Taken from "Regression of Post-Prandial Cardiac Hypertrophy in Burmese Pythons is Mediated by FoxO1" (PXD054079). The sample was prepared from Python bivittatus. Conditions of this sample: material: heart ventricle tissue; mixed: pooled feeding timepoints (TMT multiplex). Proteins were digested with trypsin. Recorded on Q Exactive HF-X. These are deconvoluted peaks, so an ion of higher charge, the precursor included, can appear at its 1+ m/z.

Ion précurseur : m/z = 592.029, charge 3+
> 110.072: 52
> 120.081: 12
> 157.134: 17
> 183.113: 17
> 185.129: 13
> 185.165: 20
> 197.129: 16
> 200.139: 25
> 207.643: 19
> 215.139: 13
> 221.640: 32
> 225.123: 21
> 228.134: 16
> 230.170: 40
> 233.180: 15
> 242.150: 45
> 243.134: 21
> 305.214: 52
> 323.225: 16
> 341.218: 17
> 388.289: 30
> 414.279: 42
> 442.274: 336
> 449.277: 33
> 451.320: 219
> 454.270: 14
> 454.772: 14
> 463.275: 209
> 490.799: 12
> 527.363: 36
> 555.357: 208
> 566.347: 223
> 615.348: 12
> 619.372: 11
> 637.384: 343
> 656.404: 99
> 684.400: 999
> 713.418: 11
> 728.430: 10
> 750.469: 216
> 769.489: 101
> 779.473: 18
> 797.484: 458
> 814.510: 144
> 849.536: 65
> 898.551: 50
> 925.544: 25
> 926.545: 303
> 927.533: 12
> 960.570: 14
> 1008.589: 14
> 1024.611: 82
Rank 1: (+304.21)-HIEIQVLADK(+304.21), very strong, 99%
PTMs: a TMTpro tag on the N-terminus and a TMTpro tag on K10 | Elemental formula: C68[13C]14H138N16[15N]4O22 | Calculated monoisotopic mass: 1773.0646 Da | Intensity explained: 84% | Bond coverage: 9 of 9 | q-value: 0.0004 | Source protein: Propionyl-CoA carboxylase alpha chain, mitochondrial-like (LOC103048540, A0A9F2R0H1) | Taxon: Python bivittatus | Measured neutral mass: 1773.065 Da
Explained peaks: 110.072 immonium H, 157.134 int(LA-CO), 185.129 int(LA), 200.139 int(QV-CO), 215.139 int(IE-CO), 221.640 b1(2+), 225.123 int(IE-H2O), 228.134 int(QV), 242.150 int(IQ), 243.134 int(IE), 305.214 cleaved tag, 341.218 int(IQV), 414.279 a1, 442.274 b1, 451.320 y1, 454.270 b5-H2O(2+), 454.772 b5-H2O(2+)+i, 463.275 b5(2+), 527.363 a2, 555.357 b2, 566.347 y2, 619.372 y3-H2O, 637.384 y3, 656.404 a3, 684.400 b3, 750.469 y4, 769.489 a4, 779.473 b4-H2O, 797.484 b4, 849.536 y5, 925.544 b5, 960.570 y6-NH3, 1024.611 b6